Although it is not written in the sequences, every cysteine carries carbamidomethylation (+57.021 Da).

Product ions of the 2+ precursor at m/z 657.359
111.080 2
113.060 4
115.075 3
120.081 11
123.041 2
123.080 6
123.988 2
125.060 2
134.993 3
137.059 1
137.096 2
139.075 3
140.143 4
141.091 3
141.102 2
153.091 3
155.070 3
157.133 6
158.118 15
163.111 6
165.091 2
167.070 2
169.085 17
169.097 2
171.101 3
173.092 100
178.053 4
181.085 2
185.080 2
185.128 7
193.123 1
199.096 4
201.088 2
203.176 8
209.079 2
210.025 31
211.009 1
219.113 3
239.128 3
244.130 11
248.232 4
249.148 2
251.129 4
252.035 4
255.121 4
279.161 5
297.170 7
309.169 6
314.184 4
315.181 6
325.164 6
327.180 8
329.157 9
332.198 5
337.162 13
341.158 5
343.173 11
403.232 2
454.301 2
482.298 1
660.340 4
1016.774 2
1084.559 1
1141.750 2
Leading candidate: ALFAEQPSLIAPG, probability 0.99
Mods: none | Molecular formula: C61H96N14O18 | Share of listed intensity explained: 37% | Neutral mass: 1312.703 Da | Order taken from the database: A1-L2, E5-Q6, P7-I10, P12-G13
Annotation:
* 120.081 = imm(F)
* 157.133 = a2
* 173.092 = y2
* 185.128 = b2
* 244.130 = y3
* 314.184 = b3-H2O
* 332.198 = b3
* 403.232 = b4
* 482.298 = int PSLIA
* 660.340 = b6

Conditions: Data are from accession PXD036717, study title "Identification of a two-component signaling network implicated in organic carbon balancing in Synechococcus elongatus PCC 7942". In terms of species, the sample is from Synechococcus elongatus PCC 7942 = FACHB-805. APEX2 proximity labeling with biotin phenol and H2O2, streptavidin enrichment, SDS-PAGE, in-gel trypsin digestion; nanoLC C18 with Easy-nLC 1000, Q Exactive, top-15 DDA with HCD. Conditions of this sample: strain: PCC 7942; material: cells; genotype: sucrose export strain (CscB-SPS); extract: streptavidin-enriched biotinylated proteins; comparison: ManS-APEX2 bait versus parent strain without fusion. Cleaved with trypsin. Spectrometer: Q Exactive. Charge deconvolution was applied to those fragments whose charge was readable.